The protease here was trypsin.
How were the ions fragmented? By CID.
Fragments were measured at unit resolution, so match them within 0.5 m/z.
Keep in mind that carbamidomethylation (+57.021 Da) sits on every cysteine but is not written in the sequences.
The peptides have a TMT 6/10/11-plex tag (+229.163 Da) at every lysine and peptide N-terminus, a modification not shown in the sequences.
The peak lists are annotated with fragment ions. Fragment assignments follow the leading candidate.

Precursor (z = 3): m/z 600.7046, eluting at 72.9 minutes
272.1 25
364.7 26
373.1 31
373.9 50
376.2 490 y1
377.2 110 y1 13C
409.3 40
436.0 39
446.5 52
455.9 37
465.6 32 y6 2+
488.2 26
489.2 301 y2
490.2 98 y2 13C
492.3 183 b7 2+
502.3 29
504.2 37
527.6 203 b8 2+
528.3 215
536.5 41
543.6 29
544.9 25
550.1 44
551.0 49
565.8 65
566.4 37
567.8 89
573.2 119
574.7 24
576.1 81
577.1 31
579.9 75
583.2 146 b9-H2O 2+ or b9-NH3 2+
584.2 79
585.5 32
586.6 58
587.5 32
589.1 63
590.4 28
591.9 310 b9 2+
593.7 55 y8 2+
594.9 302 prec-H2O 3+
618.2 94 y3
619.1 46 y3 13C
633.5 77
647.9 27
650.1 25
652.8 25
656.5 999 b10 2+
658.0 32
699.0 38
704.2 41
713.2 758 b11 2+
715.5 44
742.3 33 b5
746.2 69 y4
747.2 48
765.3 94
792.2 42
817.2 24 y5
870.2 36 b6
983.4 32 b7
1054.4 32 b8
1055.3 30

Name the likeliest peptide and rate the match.
LLTGQQLAQEIK 0.99

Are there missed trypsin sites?
No site was missed.

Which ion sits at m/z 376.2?
m/z 376.2 is assigned as y1, that is, the last residue (K), charge 1+.

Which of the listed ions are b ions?
b5, b6, b7, b8, b9, b10 and b11.

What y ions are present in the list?
y1, y2, y3, y4, y5, y6 and y8.